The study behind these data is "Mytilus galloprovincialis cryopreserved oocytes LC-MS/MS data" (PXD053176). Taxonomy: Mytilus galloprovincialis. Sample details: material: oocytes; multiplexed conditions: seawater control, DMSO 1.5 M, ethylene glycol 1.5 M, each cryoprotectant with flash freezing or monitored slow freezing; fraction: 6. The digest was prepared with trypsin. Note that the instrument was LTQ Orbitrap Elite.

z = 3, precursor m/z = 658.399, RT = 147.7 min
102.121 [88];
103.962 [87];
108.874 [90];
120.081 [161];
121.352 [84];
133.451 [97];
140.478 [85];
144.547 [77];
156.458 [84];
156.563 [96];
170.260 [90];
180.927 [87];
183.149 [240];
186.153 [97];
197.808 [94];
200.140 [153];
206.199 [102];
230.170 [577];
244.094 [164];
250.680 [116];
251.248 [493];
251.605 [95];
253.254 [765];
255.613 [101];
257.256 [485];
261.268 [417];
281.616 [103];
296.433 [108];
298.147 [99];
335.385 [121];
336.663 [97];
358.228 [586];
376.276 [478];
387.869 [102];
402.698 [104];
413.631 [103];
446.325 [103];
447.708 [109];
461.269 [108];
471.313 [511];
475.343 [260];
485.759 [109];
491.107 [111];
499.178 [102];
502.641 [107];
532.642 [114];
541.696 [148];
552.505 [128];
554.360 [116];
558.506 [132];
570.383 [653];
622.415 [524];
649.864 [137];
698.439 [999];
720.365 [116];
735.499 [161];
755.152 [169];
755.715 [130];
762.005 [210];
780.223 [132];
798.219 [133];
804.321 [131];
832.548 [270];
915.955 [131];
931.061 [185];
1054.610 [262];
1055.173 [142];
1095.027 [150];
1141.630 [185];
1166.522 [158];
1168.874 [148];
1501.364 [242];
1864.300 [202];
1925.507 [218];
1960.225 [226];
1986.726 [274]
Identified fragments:
mz,ion
376.276,y1 +K[TMT6plex]
475.343,y2 +V
622.415,y3 +F
735.499,y4 +L
832.548,y5 +P
358.228,b1 +[TMT6plex]-Q
471.313,b2 +I
570.383,b3 +V
698.439,b4 +Q
1054.610,b7 +INE
1141.630,b8 +S
120.081,Imm-F
230.170,tag ion
Assignment: [TMT6plex]-QIVQINESPLFVK[TMT6plex] [almost certain, 99%]
Mods: a TMT 6/10/11-plex tag on the N-terminus and a TMT 6/10/11-plex tag on K13
Molecular formula: C86[13C]8H155N19[15N]2O24
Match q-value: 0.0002
Source protein: COP9 signalosome complex subunit 6 (MGAL_10B013693, A0A8B6CPB5)
Taxon: Mytilus galloprovincialis
Precursor neutral mass: 1972.175 Da